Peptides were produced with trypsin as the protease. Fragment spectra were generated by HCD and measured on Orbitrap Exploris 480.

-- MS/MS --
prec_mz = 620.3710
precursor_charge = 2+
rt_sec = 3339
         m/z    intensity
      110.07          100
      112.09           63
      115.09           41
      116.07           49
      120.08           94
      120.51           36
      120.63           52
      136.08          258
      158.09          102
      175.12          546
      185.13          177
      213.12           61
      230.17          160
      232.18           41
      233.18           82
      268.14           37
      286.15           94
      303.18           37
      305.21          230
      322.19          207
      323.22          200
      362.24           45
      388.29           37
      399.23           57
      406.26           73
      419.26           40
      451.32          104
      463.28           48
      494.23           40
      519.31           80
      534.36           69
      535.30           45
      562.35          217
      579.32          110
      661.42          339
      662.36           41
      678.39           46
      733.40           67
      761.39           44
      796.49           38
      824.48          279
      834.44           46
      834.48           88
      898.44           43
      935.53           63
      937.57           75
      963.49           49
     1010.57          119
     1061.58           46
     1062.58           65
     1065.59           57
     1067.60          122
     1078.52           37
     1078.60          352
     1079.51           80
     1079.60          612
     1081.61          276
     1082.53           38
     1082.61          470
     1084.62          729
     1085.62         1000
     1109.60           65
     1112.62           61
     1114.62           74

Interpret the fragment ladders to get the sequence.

The precursor, m/z 620.3710 with charge state 2+, has neutral mass 1238.727 Da.

y ladder as read from the C-terminus, with water plus a proton (19.018) as the base:
y1 175.12: +156.10 = R
y2 303.18: +128.06 = Q
y4 579.32: +276.14 = a gap that could be L/I + Y
y5 678.39: +99.07 = V
y? 834.48: +156.09 = a gap that could be R, or G + V
From the last y ion to the intact peptide (MH+): 405.25 = T with the terminal +304.21

For the b series, read from the N-terminus and start from a proton (1.007):
b1 406.26: +405.25 = T with the terminal +304.21
b2 463.28: +57.02 = G
b3 562.35: +99.07 = V
b4 661.42: +99.07 = V
b5 824.48: +163.06 = Y
b6 937.57: +113.09 = L/I
Last b ion to MH+ minus water: 284.15 = a gap that could be Q + R

Spectrum assigned to (+304.21)-TGVVYLQR (calc. 1238.731 Da). The mass differences alone cannot distinguish L from I.

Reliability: 99%
Marked peaks: immonium R-NH3 at 112.09 | immonium Y at 136.08 | y1-NH3 at 158.09 | y1 at 175.12 | y2-NH3 at 286.15 | y2 at 303.18 | intact tag at 305.21 | y3-NH3 at 399.23 | b1 at 406.26 | b2 at 463.28 | a3 at 534.36 | b3 at 562.35 | y4 at 579.32 | b4 at 661.42 | y5 at 678.39 | a5 at 796.49 | b5 at 824.48 | y7 at 834.48 | b6 at 937.57